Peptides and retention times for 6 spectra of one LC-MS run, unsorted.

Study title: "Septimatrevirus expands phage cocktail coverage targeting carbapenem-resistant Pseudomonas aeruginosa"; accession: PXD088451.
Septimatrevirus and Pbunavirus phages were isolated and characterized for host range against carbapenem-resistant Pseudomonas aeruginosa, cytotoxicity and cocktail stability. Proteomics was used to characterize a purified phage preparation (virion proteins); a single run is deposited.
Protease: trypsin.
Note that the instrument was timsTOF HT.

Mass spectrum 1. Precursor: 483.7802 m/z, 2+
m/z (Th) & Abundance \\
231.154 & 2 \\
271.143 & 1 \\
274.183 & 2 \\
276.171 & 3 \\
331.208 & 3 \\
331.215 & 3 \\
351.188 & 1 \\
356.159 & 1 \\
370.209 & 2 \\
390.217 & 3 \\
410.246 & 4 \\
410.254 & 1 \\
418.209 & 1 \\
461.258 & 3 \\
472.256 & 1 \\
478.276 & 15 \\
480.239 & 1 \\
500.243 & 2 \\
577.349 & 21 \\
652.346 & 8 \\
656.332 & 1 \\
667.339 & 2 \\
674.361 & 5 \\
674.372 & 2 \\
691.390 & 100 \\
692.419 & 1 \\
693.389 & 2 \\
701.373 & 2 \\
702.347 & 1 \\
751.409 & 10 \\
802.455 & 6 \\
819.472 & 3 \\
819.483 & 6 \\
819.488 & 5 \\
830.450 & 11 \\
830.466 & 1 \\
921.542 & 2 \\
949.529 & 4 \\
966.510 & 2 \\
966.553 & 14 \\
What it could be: {"FKNVFGVR": 0.99}
What each peak is:
* 691.390 = y6
* 577.349 = y5
* 478.276 = y4
* 966.553 = prec
* 819.483 = y7
* 802.455 = y7-NH3
* 674.361 = y6-NH3
* 410.246 = y7 2+
* 390.217 = b3
* 276.171 = b2
* 461.258 = y4-NH3
* 331.208 = y3
* 274.183 = y2
* 418.209 = NVFG internal
* 472.256 = b4-NH3
Recorded at 48.7 min

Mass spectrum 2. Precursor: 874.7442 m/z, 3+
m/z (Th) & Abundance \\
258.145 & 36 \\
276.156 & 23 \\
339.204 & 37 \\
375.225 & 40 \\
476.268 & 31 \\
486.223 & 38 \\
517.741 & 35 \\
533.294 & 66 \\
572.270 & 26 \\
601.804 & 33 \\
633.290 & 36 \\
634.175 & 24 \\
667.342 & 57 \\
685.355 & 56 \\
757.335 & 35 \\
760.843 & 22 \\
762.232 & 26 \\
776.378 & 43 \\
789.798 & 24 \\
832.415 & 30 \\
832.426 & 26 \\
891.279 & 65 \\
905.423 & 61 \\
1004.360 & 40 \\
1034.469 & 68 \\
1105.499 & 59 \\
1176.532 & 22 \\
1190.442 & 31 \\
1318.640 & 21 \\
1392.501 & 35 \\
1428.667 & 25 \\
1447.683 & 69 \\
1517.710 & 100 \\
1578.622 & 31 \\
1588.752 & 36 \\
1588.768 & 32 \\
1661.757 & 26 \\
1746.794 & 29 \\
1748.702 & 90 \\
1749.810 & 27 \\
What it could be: {"GVAGAESIFEQLDEAAEEDQGTVEK": 0.99}
What each peak is:
* 1517.710 = b15
* 1034.469 = y9
* 533.294 = y5
* 905.423 = y8
* 1105.499 = y10
* 667.342 = b8-H2O
* 685.355 = b8
* 776.378 = y7
* 375.225 = y3
* 486.223 = EQLD internal
* 258.145 = y2-H2O
* 1588.752 = b16
* 517.741 = y9 2+
* 476.268 = y4
* 832.415 = b9
* 572.270 = b7
* 1661.757 = y15
* 1428.667 = b14-H2O
* 276.156 = y2
* 1176.532 = y11
Recorded at 87.2 min

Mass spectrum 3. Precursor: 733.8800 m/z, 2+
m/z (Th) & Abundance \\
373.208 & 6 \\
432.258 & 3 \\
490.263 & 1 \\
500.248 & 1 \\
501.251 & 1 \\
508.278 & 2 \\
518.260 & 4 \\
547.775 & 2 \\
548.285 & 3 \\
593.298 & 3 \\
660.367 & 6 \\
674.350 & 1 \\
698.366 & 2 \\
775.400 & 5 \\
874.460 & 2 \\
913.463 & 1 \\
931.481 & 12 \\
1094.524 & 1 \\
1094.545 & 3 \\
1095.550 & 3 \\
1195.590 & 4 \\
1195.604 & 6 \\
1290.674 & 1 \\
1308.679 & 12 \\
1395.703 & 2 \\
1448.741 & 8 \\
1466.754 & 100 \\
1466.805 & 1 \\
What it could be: {"ASLTYGVDLDREK": 0.99}
What each peak is:
* 1466.754 = prec
* 931.481 = y8
* 1308.679 = y11
* 373.208 = b4
* 660.367 = y5
* 775.400 = y6
* 1195.590 = y10
* 518.260 = b5-H2O
* 593.298 = b6
* 1095.550 = y9 isotope
* 1094.545 = y9
* 432.258 = y3
* 874.460 = y7
* 547.775 = y9 2+
* 1395.703 = y12
* 698.366 = y12 2+
* 1290.674 = y11-H2O
* 913.463 = y8-H2O
* 674.350 = b7-H2O
* 500.248 = DLDR internal
Recorded at 50.4 min

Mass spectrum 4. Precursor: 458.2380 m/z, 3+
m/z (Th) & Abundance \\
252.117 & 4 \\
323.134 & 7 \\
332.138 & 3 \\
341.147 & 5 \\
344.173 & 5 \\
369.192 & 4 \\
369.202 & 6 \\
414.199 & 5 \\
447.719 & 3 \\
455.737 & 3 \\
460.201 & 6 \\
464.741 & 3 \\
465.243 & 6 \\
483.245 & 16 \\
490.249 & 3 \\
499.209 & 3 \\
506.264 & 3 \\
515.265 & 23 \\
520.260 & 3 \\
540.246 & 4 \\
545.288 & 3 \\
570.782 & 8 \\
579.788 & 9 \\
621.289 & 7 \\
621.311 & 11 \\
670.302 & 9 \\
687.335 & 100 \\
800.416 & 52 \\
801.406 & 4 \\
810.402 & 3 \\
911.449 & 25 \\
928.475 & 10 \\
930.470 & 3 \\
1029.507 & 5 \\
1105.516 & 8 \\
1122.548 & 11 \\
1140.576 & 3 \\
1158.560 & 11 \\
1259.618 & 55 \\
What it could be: {"ITETQLGFNHGR": 0.99}
What each peak is:
* 687.335 = y6
* 1259.618 = y11
* 800.416 = y7
* 911.449 = y8-NH3
* 515.265 = y9 2+
* 483.245 = y4
* 621.311 = y11-H2O 2+
* 1158.560 = y10
* 928.475 = y8
* 579.788 = y10 2+
* 670.302 = y6-NH3
* 570.782 = y10-H2O 2+
* 369.202 = y3
* 460.201 = TETQ internal
* 344.173 = y6 2+
* 506.264 = y9-H2O 2+
* 464.741 = y8 2+
Recorded at 42.6 min

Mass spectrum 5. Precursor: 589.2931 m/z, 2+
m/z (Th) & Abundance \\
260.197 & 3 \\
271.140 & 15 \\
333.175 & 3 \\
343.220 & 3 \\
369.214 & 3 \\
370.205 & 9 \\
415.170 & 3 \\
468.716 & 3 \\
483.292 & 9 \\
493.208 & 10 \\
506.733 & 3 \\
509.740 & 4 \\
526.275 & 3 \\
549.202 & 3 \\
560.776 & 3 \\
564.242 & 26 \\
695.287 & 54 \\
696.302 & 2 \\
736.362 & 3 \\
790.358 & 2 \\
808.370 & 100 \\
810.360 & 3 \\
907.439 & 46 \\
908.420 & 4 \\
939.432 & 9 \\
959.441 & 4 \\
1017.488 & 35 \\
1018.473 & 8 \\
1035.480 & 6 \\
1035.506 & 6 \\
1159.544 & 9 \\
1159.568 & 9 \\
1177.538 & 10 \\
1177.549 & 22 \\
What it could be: {"AAQVLMAC(cam)GEK": 0.99}
What each peak is:
* 808.370 = y7
* 695.287 = y6
* 907.439 = y8
* 1017.488 = y9-H2O
* 564.242 = y5
* 271.140 = b3
* 493.208 = y4
* 370.205 = b4
* 483.292 = b5
* 1018.473 = y9-NH3
* 1035.506 = y9
* 509.740 = y9-NH3 2+
* 333.175 = y3
* 790.358 = y7-H2O
Recorded at 40.5 min

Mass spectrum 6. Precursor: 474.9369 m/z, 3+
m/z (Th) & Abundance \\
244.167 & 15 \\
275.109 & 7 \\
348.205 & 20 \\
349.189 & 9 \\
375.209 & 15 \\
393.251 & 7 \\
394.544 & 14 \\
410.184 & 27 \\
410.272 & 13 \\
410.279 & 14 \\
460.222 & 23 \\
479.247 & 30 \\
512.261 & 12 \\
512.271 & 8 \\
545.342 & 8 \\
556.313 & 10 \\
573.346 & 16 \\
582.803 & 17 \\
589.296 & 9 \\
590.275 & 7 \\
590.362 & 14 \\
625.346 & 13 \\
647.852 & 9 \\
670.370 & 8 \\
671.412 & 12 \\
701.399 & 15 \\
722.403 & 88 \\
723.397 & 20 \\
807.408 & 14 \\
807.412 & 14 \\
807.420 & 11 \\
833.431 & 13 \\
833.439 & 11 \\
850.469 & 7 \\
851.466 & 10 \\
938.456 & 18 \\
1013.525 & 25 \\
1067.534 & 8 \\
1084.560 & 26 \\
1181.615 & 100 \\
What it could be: {"KLPAYQPIHMPK": 0.99}
What each peak is:
* 1181.615 = y10
* 722.403 = y6
* 479.247 = PIHM internal
* 1084.560 = y9
* 1013.525 = y8
* 460.222 = PAYQ internal
* 348.205 = PIH internal
* 582.803 = y10-NH3 2+
* 573.346 = b5
* 244.167 = y2
* 701.399 = b6
* 375.209 = y3
* 394.544 = y10 3+
* 410.279 = b4
* 625.346 = y5
* 833.431 = y7-NH3
* 512.261 = y4
* 556.313 = b5-NH3
* 647.852 = y11 2+
* 1067.534 = y9-NH3
* 545.342 = a5
* 393.251 = b4-NH3
* 850.469 = y7
Recorded at 50.0 min